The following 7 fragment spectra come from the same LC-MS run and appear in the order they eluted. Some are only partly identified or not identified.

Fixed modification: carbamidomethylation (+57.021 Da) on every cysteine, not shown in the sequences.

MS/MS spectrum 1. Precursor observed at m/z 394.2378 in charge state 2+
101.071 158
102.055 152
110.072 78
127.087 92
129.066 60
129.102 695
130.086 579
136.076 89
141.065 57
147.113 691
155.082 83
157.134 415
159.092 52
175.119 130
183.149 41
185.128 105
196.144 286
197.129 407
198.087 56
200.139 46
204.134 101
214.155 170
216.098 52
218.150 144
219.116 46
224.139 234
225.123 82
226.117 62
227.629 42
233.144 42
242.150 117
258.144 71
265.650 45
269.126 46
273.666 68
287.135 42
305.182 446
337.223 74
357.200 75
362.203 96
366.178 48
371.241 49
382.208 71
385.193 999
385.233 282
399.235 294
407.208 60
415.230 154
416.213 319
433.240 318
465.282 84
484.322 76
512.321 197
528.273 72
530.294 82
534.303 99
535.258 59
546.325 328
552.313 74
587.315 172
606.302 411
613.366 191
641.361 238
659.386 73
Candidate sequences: {"QLIQSAK": "probable, 90%"}
Modifications: none
Chemical formula: C34H62N10O11
Fragment annotation: 101.07 = a1+; 129.10 = y1-H2O+; 130.09 = y1-NH3+; 147.11 = y1+; 198.09 = internal QS-H2O; 200.14 = y2-H2O+; 214.16 = a2+; 216.10 = internal QS; 218.15 = y2+; 224.14 = b2-H2O+; 225.12 = b2-NH3+; 242.15 = b2+; 269.13 = internal QSA-H2O; 273.67 = y5++; 287.14 = internal QSA; 305.18 = y3+; 337.22 = b3-H2O+; 385.23 = parent-H2O++; 415.23 = y4-H2O+; 416.21 = y4-NH3+; 433.24 = y4+; 465.28 = b4-H2O+; 546.33 = y5+; 552.31 = b5-H2O+; 613.37 = a6+; 641.36 = b6+
Another precursor seems to contribute: RGGNPLGPAGTGK (3+), giving 204.13 = y2+; 362.20 = y4+; 385.19 = b4+; 530.29 = y6+; 587.32 = y7+

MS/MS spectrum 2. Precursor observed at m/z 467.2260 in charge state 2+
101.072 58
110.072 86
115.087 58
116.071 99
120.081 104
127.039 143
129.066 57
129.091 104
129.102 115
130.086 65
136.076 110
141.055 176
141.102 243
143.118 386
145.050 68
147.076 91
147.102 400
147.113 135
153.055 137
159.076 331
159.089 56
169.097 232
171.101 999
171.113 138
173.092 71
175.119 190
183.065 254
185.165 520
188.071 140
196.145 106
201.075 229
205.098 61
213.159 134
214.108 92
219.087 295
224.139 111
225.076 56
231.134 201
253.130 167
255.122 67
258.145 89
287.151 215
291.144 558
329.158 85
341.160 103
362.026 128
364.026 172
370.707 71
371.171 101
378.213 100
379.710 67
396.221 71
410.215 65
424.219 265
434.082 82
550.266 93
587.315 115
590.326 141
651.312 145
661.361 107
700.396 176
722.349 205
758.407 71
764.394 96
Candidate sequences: no confident match

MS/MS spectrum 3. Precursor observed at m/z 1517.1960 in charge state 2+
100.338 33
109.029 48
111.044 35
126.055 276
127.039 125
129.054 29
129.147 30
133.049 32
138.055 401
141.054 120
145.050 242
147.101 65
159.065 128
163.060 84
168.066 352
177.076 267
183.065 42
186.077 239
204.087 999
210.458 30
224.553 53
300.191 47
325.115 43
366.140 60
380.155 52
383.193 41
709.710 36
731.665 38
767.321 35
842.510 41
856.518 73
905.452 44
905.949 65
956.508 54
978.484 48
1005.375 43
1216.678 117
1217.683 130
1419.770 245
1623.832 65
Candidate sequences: no confident match

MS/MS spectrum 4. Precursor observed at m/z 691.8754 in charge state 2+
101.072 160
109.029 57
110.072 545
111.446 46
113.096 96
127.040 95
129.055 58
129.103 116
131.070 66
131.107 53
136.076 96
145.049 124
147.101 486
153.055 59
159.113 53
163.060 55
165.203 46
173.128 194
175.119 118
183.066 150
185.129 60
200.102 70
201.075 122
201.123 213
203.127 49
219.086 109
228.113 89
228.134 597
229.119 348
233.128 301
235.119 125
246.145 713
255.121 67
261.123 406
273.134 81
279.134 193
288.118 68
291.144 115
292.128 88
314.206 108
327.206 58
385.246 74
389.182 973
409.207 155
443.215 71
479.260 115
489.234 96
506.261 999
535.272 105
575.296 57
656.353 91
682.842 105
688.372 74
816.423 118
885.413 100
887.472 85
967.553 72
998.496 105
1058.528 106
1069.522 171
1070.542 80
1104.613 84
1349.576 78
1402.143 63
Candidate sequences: {"SLIAINDHTTAAR": "likely, 70%", "something else": "unlikely, 30%"}
Fragment annotation: 110.07 = imm H; 173.13 = a2+; 175.12 = y1+; 201.12 = b2+; 314.21 = b3+; 385.25 = b4+; 443.22 = y8++; 535.27 = y10++; 656.35 = y6+; 885.41 = y8+; 998.50 = y9+; 1069.52 = y10+
Another precursor seems to contribute: AGVVNGAGAIASAGNR (2+), giving 228.13 = b3+; 688.37 = y7+; 887.47 = y10+; 1058.53 = y12+

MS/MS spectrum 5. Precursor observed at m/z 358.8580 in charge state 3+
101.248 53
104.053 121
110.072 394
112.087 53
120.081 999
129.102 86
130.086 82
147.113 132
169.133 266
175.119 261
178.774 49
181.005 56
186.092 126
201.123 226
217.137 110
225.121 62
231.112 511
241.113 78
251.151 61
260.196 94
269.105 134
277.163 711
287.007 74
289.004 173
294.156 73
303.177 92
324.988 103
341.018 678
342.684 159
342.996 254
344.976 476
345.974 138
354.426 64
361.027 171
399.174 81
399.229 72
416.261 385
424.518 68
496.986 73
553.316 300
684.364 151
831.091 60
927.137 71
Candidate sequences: no reliable match

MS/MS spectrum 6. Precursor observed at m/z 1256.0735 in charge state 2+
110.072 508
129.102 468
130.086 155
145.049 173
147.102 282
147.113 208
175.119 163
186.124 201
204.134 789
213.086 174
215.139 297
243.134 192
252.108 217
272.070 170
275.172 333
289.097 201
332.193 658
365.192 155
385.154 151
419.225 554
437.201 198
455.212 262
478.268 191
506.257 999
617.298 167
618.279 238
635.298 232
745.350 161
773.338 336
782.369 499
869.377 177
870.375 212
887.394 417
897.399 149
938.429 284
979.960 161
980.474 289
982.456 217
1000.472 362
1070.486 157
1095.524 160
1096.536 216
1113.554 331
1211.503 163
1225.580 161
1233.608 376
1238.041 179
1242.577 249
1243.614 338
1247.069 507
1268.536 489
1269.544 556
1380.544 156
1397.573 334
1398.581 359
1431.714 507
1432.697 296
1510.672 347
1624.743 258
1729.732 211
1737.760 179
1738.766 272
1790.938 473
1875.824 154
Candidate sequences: unknown

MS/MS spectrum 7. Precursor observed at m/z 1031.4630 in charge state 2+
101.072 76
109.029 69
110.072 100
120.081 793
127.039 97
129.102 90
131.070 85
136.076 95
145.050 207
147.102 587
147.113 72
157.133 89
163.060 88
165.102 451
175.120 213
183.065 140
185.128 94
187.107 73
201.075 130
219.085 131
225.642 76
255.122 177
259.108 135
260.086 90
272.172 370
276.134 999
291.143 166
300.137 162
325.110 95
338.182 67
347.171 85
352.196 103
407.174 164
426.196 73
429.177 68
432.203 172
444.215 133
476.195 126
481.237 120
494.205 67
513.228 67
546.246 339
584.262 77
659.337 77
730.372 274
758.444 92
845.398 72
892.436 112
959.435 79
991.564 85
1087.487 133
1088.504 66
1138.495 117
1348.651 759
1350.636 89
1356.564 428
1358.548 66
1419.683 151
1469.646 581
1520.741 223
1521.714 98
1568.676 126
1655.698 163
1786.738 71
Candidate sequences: unassigned

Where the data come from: Organism: Chlamydomonas reinhardtii. Cilia isolated by pH shock deciliation and sucrose gradient; RIPA lysis, acetone precipitation, reduction/alkylation, trypsin digestion in SDC; nano-LC C18 (EASY-nLC1200) on Q Exactive HF-X, DDA top 20 HCD; label-free quantification. Sample conditions: strain: 21gr (CC-1690, mt+); genotype: wild type; material: cilia. enzyme=trypsin. How were the ions fragmented? By HCD.